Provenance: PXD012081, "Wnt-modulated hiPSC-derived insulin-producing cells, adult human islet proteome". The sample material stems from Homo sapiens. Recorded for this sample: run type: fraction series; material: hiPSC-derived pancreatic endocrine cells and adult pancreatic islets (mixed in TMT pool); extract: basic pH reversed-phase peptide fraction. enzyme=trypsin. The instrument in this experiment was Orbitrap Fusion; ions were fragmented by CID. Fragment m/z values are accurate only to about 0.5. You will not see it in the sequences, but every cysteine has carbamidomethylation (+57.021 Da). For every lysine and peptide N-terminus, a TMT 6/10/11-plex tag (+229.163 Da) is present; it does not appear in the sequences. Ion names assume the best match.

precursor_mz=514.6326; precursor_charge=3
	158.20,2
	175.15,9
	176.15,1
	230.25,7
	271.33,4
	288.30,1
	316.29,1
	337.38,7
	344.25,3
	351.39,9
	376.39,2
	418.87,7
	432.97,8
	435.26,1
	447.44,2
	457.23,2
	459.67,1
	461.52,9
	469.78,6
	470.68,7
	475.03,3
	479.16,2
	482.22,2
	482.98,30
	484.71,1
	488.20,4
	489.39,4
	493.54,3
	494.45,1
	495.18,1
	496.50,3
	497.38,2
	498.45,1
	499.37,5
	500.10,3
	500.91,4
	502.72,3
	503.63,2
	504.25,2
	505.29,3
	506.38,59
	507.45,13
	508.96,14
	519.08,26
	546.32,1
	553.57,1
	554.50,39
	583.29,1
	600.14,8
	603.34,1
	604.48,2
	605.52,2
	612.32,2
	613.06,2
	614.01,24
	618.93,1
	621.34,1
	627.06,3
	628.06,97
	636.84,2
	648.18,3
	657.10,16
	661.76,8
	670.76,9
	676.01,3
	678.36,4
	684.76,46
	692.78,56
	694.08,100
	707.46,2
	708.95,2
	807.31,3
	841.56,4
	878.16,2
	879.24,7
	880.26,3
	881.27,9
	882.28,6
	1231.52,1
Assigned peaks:
y1 +R 175.15
y4 +AFI 506.38
y6 +GD 678.36
y7 +Y 841.56
y8²⁺ +K 600.14
b1 +N 344.25
b2²⁺ +K 351.39
b3²⁺ +Y 432.97
b4²⁺ +G 461.52
b5²⁺ +D 519.08
b6²⁺ +A 554.50
b7²⁺ +F 628.06
b8²⁺ +I 684.76
precursor-H2O³⁺ 508.96
y4 M+1 507.45
Possible peptides:
  NKYGDAFIR (prob. 99%)
Chemical formula: C65[13C]8H114N16[15N]2O18 | Calculated mass: 1540.8768 Da | Intensity explained: 47% | Taxon: Homo sapiens | Order not shown by the fragments: none